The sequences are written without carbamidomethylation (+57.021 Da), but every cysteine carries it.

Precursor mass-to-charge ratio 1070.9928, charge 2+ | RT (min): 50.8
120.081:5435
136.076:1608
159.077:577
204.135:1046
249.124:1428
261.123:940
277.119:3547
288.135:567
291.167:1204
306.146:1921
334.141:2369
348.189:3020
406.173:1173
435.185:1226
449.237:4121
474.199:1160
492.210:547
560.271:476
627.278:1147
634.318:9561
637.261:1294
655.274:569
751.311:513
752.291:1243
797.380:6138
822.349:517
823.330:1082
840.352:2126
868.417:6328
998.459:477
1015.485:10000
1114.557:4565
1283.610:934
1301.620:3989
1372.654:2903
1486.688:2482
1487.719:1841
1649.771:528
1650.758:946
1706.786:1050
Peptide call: (ac)-AFFEGFNATVFAYGQTGSGK
Estimated confidence: very likely
Molecular formula: C100H137N23O30 | Calculated mass: 2139.9902 Da | Bonds covered: 10 of 19 | Protein's organism: Homo sapiens | Residues whose order the peaks leave open: A1-F2, F3-T9, G14-Q15, G19-K20
Matched peaks: imm F (120.081), imm Y (136.076), int TG (159.077), y2 (204.135), int FE-CO (249.124), b2 (261.123), int FE (277.119), y3 (291.167), int FEG (334.141), y4 (348.189), y5 (449.237), y6-NH3 (560.271), y7 (634.318), y8 (797.380), y9 (868.417), y10-NH3 (998.459), y10 (1015.485), y11 (1114.557)

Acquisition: Sample source (organism): Homo sapiens. Method used for fragmentation: HCD.